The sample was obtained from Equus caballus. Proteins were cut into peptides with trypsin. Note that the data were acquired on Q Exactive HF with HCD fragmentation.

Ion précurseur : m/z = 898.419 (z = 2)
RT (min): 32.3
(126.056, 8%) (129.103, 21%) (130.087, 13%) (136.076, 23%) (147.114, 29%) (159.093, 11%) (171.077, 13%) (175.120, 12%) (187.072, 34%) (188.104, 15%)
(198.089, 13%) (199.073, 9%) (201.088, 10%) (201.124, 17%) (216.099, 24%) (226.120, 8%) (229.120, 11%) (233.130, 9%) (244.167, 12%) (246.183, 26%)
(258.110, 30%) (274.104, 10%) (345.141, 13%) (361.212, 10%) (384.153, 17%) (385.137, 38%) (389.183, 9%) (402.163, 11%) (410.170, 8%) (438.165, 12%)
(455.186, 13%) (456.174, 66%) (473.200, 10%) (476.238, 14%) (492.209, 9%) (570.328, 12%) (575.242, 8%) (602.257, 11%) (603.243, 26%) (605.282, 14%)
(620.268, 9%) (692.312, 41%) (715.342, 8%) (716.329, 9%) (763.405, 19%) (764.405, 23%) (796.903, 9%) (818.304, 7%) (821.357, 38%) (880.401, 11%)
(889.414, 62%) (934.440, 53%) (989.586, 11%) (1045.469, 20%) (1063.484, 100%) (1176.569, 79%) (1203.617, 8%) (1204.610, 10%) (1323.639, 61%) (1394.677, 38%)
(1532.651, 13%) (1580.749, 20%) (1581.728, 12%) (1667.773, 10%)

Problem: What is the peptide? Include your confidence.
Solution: QSGEAFIELESEDDVK (0.99)

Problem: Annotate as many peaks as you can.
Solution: 129.103: y1-H2O+, 130.087: y1-NH3+, 147.114: y1+, 187.072: internal-GE, 188.104: a2+, 198.089: b2-H2O+, 199.073: b2-NH3+, 201.088: internal-EA, 216.099: b2+, 246.183: y2+, 258.110: internal-GEA, 274.104: internal-SGE, 345.141: internal-SGEA, 361.212: y3+, 384.153: b4-H2O+, 385.137: b4-NH3+, 402.163: b4+, 455.186: b5-H2O+, 456.174: b5-NH3+, 473.200: b5+, 476.238: y4+, 602.257: b6-H2O+, 603.243: b6-NH3+, 605.282: y5+, 620.268: b6+, 692.312: y6+, 715.342: b7-H2O+, 716.329: b7-NH3+, 821.357: y7+, 889.414: precursor-H2O++, 934.440: y8+, 1045.469: y9-H2O+, 1063.484: y9+, 1176.569: y10+, 1323.639: y11+, 1394.677: y12+, 1532.651: b14-H2O+, 1580.749: y14+, 1667.773: y15+

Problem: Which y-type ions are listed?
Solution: y1, y2, y3, y4, y5, y6, y7, y8, y9, y10, y11, y12, y14 and y15.